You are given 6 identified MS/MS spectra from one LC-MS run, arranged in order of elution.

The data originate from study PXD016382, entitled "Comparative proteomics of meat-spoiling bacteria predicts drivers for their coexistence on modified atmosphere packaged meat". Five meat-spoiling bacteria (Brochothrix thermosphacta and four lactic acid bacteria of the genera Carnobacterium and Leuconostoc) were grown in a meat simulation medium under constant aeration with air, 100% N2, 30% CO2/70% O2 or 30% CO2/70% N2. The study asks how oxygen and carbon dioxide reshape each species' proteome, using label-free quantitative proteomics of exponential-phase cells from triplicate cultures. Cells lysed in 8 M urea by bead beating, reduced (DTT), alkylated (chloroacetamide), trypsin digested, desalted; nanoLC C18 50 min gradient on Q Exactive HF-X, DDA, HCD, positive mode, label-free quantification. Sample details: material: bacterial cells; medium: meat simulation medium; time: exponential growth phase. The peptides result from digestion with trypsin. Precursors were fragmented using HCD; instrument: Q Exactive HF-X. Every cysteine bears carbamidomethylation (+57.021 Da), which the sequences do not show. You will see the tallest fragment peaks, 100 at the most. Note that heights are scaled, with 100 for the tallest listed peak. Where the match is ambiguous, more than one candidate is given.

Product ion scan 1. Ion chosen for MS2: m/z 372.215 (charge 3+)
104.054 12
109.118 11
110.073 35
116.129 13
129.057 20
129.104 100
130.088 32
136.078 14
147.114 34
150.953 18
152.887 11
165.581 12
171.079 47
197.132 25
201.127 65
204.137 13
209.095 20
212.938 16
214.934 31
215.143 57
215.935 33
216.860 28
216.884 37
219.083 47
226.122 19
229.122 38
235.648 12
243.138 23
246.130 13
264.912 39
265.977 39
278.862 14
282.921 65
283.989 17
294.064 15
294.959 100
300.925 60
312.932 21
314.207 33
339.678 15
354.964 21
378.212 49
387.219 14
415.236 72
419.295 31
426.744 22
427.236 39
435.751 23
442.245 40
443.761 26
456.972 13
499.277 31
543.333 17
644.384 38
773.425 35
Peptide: VEIETKPNGK
Certainty: high
Competing matches: none
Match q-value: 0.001
Interpreted peaks: 147.11: y1 | 204.14: y2 | 415.24: y4 | 543.33: y5 | 644.38: y6 | 773.43: y7 | 387.22: y7(2+) | 443.76: y8(2+) | 229.12: b2 | 129.10: y1-H2O | 130.09: y1-NH3 | 378.21: y7-H2O(2+) | 499.28: y9-H2O(2+) | 201.13: a2

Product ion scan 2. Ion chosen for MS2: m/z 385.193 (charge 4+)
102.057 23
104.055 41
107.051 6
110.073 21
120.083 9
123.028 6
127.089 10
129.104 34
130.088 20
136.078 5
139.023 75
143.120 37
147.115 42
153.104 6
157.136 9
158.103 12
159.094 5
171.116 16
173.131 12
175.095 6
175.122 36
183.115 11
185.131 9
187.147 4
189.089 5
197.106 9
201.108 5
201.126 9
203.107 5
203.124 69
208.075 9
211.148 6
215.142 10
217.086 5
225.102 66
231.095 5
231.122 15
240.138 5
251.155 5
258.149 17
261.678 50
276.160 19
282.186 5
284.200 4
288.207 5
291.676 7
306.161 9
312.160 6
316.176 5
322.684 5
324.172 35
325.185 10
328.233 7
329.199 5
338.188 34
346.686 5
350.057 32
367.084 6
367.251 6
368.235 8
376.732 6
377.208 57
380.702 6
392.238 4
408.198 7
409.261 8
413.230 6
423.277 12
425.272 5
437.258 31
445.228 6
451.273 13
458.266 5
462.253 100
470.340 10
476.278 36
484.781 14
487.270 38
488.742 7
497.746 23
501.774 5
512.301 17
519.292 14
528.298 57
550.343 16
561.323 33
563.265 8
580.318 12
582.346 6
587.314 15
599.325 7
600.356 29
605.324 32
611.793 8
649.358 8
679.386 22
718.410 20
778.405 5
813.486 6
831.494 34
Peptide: LAMPMSEEHSHLR
Certainty: fairly high
Competing matches: none
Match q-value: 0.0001
Interpreted peaks: 175.12: y1 | 288.21: y2 | 425.27: y3 | 512.30: y4 | 649.36: y5 | 325.19: y5(2+) | 778.41: y6 | 497.75: y8(2+) | 563.27: y9(2+) | 611.79: y10(2+) | 408.20: y10(3+) | 185.13: b2 | 413.23: b4 | 316.18: y5-H2O(2+) | 380.70: y6-H2O(2+) | 445.23: y7-H2O(2+) | 488.74: y8-H2O(2+) | 157.14: a2 | 102.06: imm(E) | 104.06: imm(M) | 110.07: imm(H)
Likely also present: VSHLIEVTEK, 3+, precursor 385.56. Ions: 147.12: y1 | 276.16: y2 | 324.17: b3 | 377.21: y3 | 437.26: b4 | 476.28: y4 | 550.34: b5 | 605.32: y5 | 679.39: b6 | 718.41: y6 | 831.49: y7

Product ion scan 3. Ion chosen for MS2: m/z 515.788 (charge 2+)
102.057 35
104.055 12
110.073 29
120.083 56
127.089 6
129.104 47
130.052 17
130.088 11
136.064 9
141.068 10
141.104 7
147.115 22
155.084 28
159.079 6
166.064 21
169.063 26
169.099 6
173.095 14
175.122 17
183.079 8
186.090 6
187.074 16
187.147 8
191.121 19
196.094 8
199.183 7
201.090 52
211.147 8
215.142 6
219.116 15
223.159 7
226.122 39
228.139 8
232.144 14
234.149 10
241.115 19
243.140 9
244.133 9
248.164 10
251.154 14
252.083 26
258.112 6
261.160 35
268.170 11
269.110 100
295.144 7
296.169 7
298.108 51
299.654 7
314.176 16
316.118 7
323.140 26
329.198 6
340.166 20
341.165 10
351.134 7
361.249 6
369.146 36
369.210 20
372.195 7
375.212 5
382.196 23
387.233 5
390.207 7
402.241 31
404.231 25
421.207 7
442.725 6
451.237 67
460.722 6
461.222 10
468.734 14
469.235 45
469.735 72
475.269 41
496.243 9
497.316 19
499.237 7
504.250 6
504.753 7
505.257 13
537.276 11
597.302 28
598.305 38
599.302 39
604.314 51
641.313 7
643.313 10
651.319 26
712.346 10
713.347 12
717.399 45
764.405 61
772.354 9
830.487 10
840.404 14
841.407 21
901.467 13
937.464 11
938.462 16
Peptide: EAILEAGATR
Certainty: high
Competing matches: none
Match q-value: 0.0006
Interpreted peaks: 175.12: y1 | 404.23: y4 | 475.27: y5 | 604.31: y6 | 717.40: y7 | 830.49: y8 | 201.09: b2 | 314.18: b3 | 329.20: y3-H2O | 183.08: b2-H2O | 296.17: b3-H2O | 102.06: a1 | 173.10: a2

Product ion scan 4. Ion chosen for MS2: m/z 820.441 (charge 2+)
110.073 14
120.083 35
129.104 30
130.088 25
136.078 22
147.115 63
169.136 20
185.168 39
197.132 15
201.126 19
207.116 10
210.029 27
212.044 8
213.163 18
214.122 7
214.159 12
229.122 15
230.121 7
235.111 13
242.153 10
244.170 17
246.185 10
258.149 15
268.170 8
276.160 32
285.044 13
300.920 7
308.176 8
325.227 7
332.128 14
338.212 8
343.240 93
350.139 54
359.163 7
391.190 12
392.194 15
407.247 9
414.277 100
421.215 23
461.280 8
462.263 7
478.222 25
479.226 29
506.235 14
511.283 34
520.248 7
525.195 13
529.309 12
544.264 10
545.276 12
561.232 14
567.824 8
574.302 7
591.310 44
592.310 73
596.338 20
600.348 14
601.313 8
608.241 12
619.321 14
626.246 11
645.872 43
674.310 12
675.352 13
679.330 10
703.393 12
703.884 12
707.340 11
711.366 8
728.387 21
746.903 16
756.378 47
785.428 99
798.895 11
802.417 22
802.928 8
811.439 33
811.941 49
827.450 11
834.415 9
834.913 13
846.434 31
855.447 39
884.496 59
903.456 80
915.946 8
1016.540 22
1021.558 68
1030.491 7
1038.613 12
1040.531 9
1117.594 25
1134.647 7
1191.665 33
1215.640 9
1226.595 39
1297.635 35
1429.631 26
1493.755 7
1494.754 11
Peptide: FSDVGLHVGQADAPVK
Certainty: high
Competing matches: none
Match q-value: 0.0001
Interpreted peaks: 147.12: y1 | 246.19: y2 | 343.24: y3 | 414.28: y4 | 529.31: y5 | 600.35: y6 | 785.43: y8 | 884.50: y9 | 1021.56: y10 | 511.28: y10(2+) | 1134.65: y11 | 567.82: y11(2+) | 1191.67: y12 | 596.34: y12(2+) | 645.87: y13(2+) | 703.39: y14(2+) | 746.90: y15(2+) | 235.11: b2 | 350.14: b3 | 506.24: b5 | 619.32: b6 | 756.38: b7 | 855.45: b8 | 1040.53: b10 | 1226.60: b12 | 1297.64: b13 | 1493.76: b15 | 129.10: y1-H2O | 130.09: y1-NH3 | 325.23: y3-H2O | 332.13: b3-H2O | 601.31: b6-H2O | 207.12: a2 | 728.39: a7 | 827.45: a8 | 811.44: precursor-H2O(2+) | 169.14: internal PV-CO | 197.13: internal PV | 268.17: internal APV | 308.18: internal GLH | 359.16: internal SDVG | 407.25: internal VGLH | 110.07: imm(H) | 120.08: imm(F) | 811.94: precursor-H2O(2+) iso1 | 1494.75: b15 iso1

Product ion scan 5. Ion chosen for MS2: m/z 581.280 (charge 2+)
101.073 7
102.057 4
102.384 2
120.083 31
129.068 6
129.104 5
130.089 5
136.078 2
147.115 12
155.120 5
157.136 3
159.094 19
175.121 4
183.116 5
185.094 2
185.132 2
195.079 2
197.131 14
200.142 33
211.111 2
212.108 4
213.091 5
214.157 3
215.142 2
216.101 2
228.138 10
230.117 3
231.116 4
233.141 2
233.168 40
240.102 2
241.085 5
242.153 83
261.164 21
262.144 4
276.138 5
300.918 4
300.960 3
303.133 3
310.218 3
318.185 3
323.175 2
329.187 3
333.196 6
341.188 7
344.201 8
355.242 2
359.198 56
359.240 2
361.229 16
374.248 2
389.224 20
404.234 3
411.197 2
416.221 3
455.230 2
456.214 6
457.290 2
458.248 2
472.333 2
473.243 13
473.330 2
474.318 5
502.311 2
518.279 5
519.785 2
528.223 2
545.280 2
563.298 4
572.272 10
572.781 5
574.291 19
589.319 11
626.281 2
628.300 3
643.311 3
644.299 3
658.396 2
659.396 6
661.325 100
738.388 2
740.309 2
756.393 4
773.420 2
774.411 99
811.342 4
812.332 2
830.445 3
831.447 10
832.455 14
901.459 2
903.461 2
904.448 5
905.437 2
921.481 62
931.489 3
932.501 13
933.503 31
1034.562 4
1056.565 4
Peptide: QEEWANAWK
Certainty: fairly high
Competing matches: none
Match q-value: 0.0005
Interpreted peaks: 147.12: y1 | 333.20: y2 | 404.23: y3 | 518.28: y4 | 589.32: y5 | 904.45: y7 | 129.10: y1-H2O | 130.09: y1-NH3 | 240.10: b2-H2O | 241.09: b2-NH3 | 740.31: b6-H2O | 811.34: b7-H2O | 812.33: b7-NH3 | 101.07: a1 | 230.12: a2 | 572.27: precursor-H2O(2+) | 102.06: imm(E) | 159.09: imm(W)

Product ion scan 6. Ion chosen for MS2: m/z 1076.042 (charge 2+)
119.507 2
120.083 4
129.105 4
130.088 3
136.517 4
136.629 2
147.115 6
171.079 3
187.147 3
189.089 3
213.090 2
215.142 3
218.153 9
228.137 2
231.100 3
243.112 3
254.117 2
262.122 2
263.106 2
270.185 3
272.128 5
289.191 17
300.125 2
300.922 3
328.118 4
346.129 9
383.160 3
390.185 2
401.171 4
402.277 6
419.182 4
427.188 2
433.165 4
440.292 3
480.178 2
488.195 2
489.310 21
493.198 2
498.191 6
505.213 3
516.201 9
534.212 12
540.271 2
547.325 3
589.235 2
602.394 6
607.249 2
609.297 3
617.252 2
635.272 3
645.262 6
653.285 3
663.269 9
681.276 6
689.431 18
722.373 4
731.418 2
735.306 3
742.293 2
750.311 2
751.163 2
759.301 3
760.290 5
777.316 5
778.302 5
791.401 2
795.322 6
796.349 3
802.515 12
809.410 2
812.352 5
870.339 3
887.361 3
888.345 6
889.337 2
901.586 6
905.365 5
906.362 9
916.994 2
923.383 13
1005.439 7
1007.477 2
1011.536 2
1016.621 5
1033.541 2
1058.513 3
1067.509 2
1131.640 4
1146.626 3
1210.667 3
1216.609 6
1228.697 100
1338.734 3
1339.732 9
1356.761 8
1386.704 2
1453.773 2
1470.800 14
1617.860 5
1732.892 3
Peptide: TSTEDFNQPDDVLSLSIAAK
Certainty: high
Competing matches: none
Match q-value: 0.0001
Interpreted peaks: 147.12: y1 | 218.15: y2 | 289.19: y3 | 402.28: y4 | 489.31: y5 | 602.39: y6 | 689.43: y7 | 802.52: y8 | 901.59: y9 | 1016.62: y10 | 1131.64: y11 | 1228.70: y12 | 1356.76: y13 | 1470.80: y14 | 1617.86: y15 | 1732.89: y16 | 189.09: b2 | 419.18: b4 | 534.21: b5 | 681.28: b6 | 795.32: b7 | 923.38: b8 | 129.11: y1-H2O | 130.09: y1-NH3 | 1338.73: y13-H2O | 1339.73: y13-NH3 | 1453.77: y14-NH3 | 171.08: b2-H2O | 272.13: b3-H2O | 401.17: b4-H2O | 516.20: b5-H2O | 663.27: b6-H2O | 777.32: b7-H2O | 778.30: b7-NH3 | 905.37: b8-H2O | 906.36: b8-NH3 | 653.29: a6 | 213.09: internal PD | 231.10: internal TE | 243.11: internal NQ | 262.12: internal FN | 263.11: internal DF | 328.12: internal PDD | 346.13: internal TED | 390.19: internal FNQ | 427.19: internal PDDV | 433.17: internal STED | 493.20: internal TEDF | 505.21: internal DFNQ | 540.27: internal PDDVL | 120.08: imm(F)